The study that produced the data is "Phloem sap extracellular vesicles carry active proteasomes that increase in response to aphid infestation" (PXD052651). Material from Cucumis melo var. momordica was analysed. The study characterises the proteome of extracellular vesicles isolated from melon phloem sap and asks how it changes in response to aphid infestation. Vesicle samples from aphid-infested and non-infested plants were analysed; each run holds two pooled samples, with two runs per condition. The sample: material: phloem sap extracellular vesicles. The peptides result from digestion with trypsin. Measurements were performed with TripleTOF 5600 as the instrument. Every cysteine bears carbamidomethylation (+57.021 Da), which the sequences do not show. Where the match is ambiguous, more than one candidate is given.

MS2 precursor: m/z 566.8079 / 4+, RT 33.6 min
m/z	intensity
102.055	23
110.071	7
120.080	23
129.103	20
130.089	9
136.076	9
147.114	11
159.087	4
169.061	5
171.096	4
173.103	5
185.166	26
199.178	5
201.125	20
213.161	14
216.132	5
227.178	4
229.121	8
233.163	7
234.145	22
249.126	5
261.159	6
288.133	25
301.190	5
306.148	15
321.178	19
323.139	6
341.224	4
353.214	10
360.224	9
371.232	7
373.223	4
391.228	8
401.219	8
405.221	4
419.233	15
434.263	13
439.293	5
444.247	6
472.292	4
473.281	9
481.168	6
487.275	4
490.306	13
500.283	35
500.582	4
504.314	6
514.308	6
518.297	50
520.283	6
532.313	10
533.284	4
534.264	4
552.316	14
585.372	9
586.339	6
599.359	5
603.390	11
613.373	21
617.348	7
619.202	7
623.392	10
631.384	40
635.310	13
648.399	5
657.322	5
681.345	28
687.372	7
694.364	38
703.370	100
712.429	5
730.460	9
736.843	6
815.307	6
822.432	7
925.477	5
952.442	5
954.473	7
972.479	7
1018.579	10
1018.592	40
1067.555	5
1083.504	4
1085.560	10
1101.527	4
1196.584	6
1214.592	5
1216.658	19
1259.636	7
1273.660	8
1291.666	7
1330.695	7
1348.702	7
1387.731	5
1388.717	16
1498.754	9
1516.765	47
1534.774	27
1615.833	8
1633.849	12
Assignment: VLGTFIVEGGGTDVRDTLLSSK, 99%
Cleavages seen: 13 of 21; Protein match: mannosyl-glycoprotein endo-beta-N-acetylglucosaminidase (E5676_scaffold529G00270, A0A5A7SX49); Residues: 132-153
Matched peaks: 147.114 y1 | 234.145 y2 | 321.178 y3 | 434.263 y4 | 648.399 y6 | 1018.592 y9 | 1348.702 y13 | 703.370 y14++ | 1534.774 y15 | 1633.849 y16 | 213.161 b2 | 371.232 b4 | 518.297 b5 | 631.384 b6 | 730.460 b7 | 129.103 y1-H2O | 216.132 y2-H2O | 1216.658 y11-H2O | 1330.695 y13-H2O | 1387.731 y14-H2O | 1388.717 y14-NH3 | 694.364 y14-H2O++ | 1516.765 y15-H2O | 1615.833 y16-H2O | 353.214 b4-H2O | 500.283 b5-H2O | 613.373 b6-H2O | 185.166 a2 | 490.306 a5 | 603.390 a6 | 201.125 internal-LS | 227.178 internal-LL | 229.121 internal-VE | 249.126 internal-TF | 261.159 internal-FI | 288.133 internal-GTF-H2O | 306.148 internal-GTF | 419.233 internal-LGTF | 102.055 immonium E | 120.080 immonium F